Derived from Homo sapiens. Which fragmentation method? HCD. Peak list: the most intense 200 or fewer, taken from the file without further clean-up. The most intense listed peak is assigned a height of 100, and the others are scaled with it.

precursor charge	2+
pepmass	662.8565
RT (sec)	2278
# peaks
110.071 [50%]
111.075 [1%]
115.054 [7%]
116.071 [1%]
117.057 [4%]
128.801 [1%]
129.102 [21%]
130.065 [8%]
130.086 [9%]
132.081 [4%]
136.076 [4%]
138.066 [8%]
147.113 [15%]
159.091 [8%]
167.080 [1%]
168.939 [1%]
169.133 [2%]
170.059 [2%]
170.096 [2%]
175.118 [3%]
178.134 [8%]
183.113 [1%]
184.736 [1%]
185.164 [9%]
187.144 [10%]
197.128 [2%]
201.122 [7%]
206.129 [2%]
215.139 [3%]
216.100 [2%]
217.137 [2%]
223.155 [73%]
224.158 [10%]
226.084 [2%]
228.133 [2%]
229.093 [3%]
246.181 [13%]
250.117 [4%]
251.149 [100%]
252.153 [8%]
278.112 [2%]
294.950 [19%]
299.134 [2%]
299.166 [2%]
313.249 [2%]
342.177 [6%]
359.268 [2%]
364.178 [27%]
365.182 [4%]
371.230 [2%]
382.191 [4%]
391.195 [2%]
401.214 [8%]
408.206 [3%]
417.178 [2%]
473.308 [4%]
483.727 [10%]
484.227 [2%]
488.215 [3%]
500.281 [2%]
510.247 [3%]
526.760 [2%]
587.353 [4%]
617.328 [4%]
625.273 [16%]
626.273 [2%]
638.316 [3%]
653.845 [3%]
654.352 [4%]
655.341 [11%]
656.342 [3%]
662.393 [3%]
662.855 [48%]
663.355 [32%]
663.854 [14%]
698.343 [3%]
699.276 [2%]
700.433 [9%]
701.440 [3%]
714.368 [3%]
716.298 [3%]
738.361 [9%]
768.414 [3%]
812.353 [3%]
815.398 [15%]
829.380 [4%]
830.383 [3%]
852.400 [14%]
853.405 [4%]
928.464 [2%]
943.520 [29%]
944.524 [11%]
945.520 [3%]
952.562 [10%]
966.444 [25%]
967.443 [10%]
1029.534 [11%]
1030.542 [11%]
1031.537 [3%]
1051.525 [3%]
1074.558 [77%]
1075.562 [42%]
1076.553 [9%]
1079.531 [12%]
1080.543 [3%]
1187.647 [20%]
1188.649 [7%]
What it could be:
1) HLMGADLNNIVK: 99%
Modifications: none
Chemical formula: C57H97N17O17S
Precursor mass error: +1.2 ppm
Bonds covered: 10 of 11
Protein match: Mitogen-activated protein kinase 14 (MAPK14, Q16539)
Residues: 107-118
Species: Homo sapiens
Measured neutral mass: 1323.698 Da
Residues whose order the peaks leave open: G4-A5
Annotated peaks:
- b2, 251.149
- y10, 1074.558
- a2, 223.155
- immonium H, 110.071
- precursor++, 662.855
- y10 M+1, 1075.562
- precursor++ M+1, 663.355
- y9, 943.520
- b3-H2O, 364.178
- b9, 966.444
- y1-H2O, 129.102
- y11, 1187.647
- b6, 625.273
- y1, 147.113
- b8, 852.400
- precursor++ M+2, 663.854
- y2, 246.181
- b10, 1079.531
- y9 M+1, 944.524
- a2 M+1, 224.158
- b9 M+1, 967.443
- b9++, 483.727
- b7, 738.361
- y1-NH3, 130.086
- y6, 700.433
- b2 M+1, 252.153
- y11 M+1, 1188.649
- int(LNN), 342.177
- b3, 382.191
- y5, 587.353
- b8 M+1, 853.405
- b3-H2O M+1, 365.182
- y4, 473.308
- precursor-H2O++ M+1, 654.352
- y6 M+1, 701.440
- b5, 510.247
- b10 M+1, 1080.543
- precursor-H2O++, 653.845
- y9 M+2, 945.520
- int(NN), 229.093
- b9++ M+1, 484.227
- b6 M+1, 626.273
- y3, 359.268
- int(LN), 228.133
- immonium H M+1, 111.075